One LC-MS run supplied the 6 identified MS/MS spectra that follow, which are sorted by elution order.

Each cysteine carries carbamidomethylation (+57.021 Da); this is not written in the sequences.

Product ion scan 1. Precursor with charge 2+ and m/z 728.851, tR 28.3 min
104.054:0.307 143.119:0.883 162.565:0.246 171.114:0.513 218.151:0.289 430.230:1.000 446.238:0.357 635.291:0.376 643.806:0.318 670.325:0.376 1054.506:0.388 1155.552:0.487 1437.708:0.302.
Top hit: AVMTGNNVSHANNK, probability 90%
Chemical formula: C58H97N21O21S | Theoretical neutral mass: 1455.6889 Da | Stretches of unproven order: A1-V2, G5-V8, S9-H10, A11-K14
Annotated peaks:
m/z 104.054: imm. M
m/z 143.119: a2
m/z 171.114: b2
m/z 446.238: y4
m/z 635.291: y12-NH3++
m/z 643.806: y12++
m/z 670.325: y6
m/z 1054.506: y10
m/z 1155.552: y11

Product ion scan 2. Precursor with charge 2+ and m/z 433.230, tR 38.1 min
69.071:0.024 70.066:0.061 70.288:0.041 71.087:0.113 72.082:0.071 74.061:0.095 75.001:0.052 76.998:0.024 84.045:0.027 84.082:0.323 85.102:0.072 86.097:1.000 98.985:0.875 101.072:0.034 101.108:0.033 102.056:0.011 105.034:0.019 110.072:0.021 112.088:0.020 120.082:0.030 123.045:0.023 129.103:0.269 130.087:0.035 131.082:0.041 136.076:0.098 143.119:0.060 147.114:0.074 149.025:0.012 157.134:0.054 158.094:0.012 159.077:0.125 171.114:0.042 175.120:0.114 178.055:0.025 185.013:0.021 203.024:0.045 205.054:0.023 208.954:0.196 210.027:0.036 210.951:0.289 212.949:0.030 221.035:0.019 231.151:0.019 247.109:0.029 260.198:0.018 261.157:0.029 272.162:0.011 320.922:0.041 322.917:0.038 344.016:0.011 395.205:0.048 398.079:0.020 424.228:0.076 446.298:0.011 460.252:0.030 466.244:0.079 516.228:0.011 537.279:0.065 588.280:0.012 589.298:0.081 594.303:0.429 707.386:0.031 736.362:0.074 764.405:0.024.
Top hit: TGIGAAYGR, probability 99%
Chemical formula: C37H60N12O12 | Theoretical neutral mass: 864.4454 Da | Stretches of unproven order: Y7-G8
Annotated peaks:
m/z 74.061: a1
m/z 86.097: imm. L/I
m/z 112.088: imm. R-NH3
m/z 131.082: a2
m/z 136.076: imm. Y
m/z 158.094: y1-NH3
m/z 159.077: b2
m/z 175.120: y1
m/z 272.162: b3
m/z 395.205: y3
m/z 424.228: parent-H2O++
m/z 466.244: y4
m/z 537.279: y5
m/z 594.303: y6
m/z 707.386: y7
m/z 764.405: y8

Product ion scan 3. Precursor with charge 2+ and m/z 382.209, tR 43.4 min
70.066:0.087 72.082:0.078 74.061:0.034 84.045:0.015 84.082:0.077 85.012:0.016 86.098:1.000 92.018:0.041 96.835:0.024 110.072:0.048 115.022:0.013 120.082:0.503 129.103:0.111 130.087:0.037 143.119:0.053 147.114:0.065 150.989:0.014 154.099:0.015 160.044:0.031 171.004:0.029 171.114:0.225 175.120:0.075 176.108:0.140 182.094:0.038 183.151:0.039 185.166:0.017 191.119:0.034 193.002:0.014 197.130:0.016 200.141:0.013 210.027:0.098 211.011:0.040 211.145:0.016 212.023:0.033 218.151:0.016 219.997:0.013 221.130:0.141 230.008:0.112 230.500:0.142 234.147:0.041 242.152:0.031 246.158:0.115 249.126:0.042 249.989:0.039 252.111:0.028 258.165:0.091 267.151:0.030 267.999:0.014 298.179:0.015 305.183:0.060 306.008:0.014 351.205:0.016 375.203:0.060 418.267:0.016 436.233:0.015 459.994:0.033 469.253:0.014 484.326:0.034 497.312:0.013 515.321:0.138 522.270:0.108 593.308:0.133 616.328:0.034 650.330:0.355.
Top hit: LGAFEAR, probability 99%
Chemical formula: C34H54N10O10 | Theoretical neutral mass: 762.4024 Da | Stretches of unproven order: none
Annotated peaks:
m/z 84.045: imm. E-H2O
m/z 86.098: imm. L/I
m/z 120.082: imm. F
m/z 143.119: a2
m/z 171.114: b2
m/z 175.120: y1
m/z 242.152: b3
m/z 246.158: y2
m/z 375.203: y3
m/z 522.270: y4
m/z 593.308: y5
m/z 650.330: y6

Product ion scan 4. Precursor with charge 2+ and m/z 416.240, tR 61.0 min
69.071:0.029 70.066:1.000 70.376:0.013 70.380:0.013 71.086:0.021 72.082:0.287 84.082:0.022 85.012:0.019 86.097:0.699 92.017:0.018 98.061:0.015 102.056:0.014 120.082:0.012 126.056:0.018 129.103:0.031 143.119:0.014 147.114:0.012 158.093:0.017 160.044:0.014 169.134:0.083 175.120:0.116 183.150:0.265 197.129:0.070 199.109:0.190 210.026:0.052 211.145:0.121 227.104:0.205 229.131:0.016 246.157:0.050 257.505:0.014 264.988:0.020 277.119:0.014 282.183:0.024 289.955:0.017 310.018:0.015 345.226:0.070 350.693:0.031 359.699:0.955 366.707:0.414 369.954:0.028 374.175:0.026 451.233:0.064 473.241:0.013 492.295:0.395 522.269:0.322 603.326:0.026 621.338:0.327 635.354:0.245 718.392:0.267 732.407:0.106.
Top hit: IPEFVAR, probability 99%
Chemical formula: C39H62N10O10 | Theoretical neutral mass: 830.4650 Da | Stretches of unproven order: none
Annotated peaks:
m/z 70.066: imm. P
m/z 72.082: imm. V
m/z 86.097: imm. L/I
m/z 102.056: imm. E
m/z 120.082: imm. F
m/z 158.093: y1-NH3
m/z 175.120: y1
m/z 183.150: a2
m/z 199.109: int(PE-CO)
m/z 211.145: b2
m/z 227.104: int(PE)
m/z 229.131: y2-NH3
m/z 246.157: y2
m/z 277.119: int(EF)
m/z 345.226: y3
m/z 350.693: y6-H2O++
m/z 359.699: y6++
m/z 374.175: int(PEF)
m/z 473.241: int(PEFV)
m/z 492.295: y4
m/z 603.326: y5-H2O
m/z 621.338: y5
m/z 718.392: y6
Probable second peptide in the scan: VPLAFER, 2+, precursor 416.24. Ions: b2 197.129, y3 451.233, y4 522.269, y5 635.354, y6 732.407

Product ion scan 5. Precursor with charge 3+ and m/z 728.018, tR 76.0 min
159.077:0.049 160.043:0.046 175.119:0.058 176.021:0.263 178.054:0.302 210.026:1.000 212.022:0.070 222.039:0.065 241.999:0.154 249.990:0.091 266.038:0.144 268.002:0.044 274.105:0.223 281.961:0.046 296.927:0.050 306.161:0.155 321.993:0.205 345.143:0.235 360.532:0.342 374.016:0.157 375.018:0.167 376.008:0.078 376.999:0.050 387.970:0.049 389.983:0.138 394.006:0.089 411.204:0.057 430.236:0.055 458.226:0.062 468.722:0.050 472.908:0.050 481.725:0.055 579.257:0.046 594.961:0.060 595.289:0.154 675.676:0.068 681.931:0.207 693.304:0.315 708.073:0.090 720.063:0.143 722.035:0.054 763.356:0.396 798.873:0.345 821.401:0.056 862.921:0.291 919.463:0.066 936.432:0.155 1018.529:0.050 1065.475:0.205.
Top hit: SADALKAPTYVEDKNSGEMR, probability 99%
Chemical formula: C91H148N26O34S | Theoretical neutral mass: 2181.0372 Da | Stretches of unproven order: S1-A2, P8-Y10, S16-E18
Annotated peaks:
m/z 159.077: b2
m/z 175.119: y1
m/z 274.105: b3
m/z 306.161: y2
m/z 345.143: b4
m/z 411.204: y7++
m/z 430.236: a5
m/z 458.226: b5
m/z 468.722: y8++
m/z 579.257: y5
m/z 693.304: y6
m/z 763.356: y13++
m/z 798.873: y14++
m/z 821.401: y7
m/z 862.921: y15++
m/z 919.463: y16++
m/z 936.432: y8
m/z 1018.529: b10
m/z 1065.475: y9

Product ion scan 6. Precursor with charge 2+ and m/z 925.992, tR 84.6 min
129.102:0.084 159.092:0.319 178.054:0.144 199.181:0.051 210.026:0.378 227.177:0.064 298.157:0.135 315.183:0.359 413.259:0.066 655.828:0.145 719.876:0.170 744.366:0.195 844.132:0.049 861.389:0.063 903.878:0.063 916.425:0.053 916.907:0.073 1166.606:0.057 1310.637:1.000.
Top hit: IIWKPQNNIPVDEER, probability 90%
Chemical formula: C83H131N23O25 | Theoretical neutral mass: 1849.9686 Da | Stretches of unproven order: P5-I9, P10-R15
Annotated peaks:
m/z 159.092: imm. W
m/z 199.181: a2
m/z 227.177: b2
m/z 315.183: int(WK)
m/z 413.259: b3
m/z 655.828: y11++
m/z 719.876: y12++
m/z 744.366: y6
m/z 1310.637: y11

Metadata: The protein sample was treated with trypsin for digestion. For these measurements the instrument was Q Exactive.